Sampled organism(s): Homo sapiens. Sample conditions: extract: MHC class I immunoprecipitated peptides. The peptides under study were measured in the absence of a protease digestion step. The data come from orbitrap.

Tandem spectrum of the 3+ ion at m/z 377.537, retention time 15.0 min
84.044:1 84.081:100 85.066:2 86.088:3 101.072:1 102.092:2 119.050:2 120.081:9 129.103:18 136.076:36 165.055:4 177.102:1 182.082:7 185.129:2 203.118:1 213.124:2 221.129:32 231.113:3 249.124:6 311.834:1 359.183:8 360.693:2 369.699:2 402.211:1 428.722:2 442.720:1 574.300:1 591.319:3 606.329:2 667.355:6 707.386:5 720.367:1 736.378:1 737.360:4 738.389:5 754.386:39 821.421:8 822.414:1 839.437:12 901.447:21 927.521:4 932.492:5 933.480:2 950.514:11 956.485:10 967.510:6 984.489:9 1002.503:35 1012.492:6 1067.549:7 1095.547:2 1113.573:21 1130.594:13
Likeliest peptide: KTFSSRKNY
Reliability: 0.99
Next best: none
Modifications: none; Chemical formula: C50H79N15O15; Theoretical neutral mass: 1129.5880 Da; Bond coverage: 6 of 8; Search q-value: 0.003; Protein: Zinc finger and BTB domain-containing protein 45 (ZBTB45, Q96K62); Position in protein: 410-418; Measured neutral mass: 1129.589 Da; Residues the ladder does not order: S5-R6, K7-N8
Fragment matches: 182.082 is y1+, 667.355 is y5+, 754.386 is y6+, 901.447 is y7+, 1002.503 is y8+, 707.386 is b6+, 736.378 is y6-H2O+, 737.360 is y6-NH3+, 442.720 is y7-NH3++, 984.489 is y8-H2O+, 213.124 is b2-NH3+, 932.492 is b8-NH3+, 1130.594 is precursor+, 84.081 is imm(K-NH3), 120.081 is imm(F), 136.076 is imm(Y)